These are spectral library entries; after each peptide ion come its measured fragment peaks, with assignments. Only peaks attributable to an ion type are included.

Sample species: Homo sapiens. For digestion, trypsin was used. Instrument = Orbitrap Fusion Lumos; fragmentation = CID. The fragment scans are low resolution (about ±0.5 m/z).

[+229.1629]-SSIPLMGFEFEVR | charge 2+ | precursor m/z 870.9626
1224.58(999) = y10
517.33(234) = b3
1467.70(201) = b11
404.23(197) = b2
1191.64(191) = b9
858.47(168) = b6
883.44(140) = y7
499.34(132) = b3-H2O
727.39(103) = b5
862.04(100) = p-H2O++
1014.35(95) = y8
376.22(87) = a2
489.42(84) = a3
550.26(78) = y4
1225.66(70) = y10 M+1
915.48(65) = b7
317.16(63) = b1
1566.72(59) = b12
1062.50(58) = b8
Conf.: 99%

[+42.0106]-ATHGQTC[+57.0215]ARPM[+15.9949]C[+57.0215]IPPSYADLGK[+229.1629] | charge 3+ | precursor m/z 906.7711
772.03(999) = b13++
1176.68(921) = y9
589.11(786) = y9++
1184.40(524) = y19++
1177.66(433) = y9 M+1
869.32(287) = b8
835.79(238) = y20+++
715.36(225) = b12++
546.42(224) = y3
1542.66(221) = b13
1087.18(216) = b19++
1091.75(207) = y17++
1543.66(202) = b13 M+1
1079.61(187) = y8
1155.96(132) = y18++
661.42(105) = y4
1025.50(101) = b9
994.20(92) = b17++
732.45(91) = y5
Conf.: 99%

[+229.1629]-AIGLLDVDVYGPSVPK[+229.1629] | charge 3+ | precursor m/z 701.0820
806.27(999) = b14-H2O++
473.35(575) = y2
673.65(170) = b11++
474.31(131) = y2 M+1
756.54(123) = y5
814.85(123) = b14++
645.04(104) = b10++
563.50(98) = b9++
378.85(81) = y5++
813.48(67) = y6
1345.68(47) = b11
757.49(40) = y5 M+1
1125.65(40) = b9
1289.70(38) = y10
1346.72(36) = b11 M+1
488.87(35) = y7++
407.33(32) = y6++
1126.65(30) = b9 M+1
1288.74(30) = b10
765.59(23) = b13++
722.16(23) = b12++
976.56(22) = y7
1026.62(21) = b8
572.34(20) = y3
977.62(13) = y7 M+1
659.43(10) = y4
376.32(10) = y1
Conf.: 99%

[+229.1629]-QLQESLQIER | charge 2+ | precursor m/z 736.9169
1115.63(999) = y9
1056.58(838) = b7
1298.69(786) = b9
745.42(529) = y6
358.17(428) = b1
1002.51(413) = y8
928.57(412) = b6
471.36(371) = b2
815.51(357) = b5
1169.64(343) = b8
727.79(293) = p-H2O++
599.37(256) = b3
797.53(236) = b5-H2O
787.43(214) = a5
700.48(205) = a4
330.22(200) = a1
874.49(134) = y7
Conf.: 99%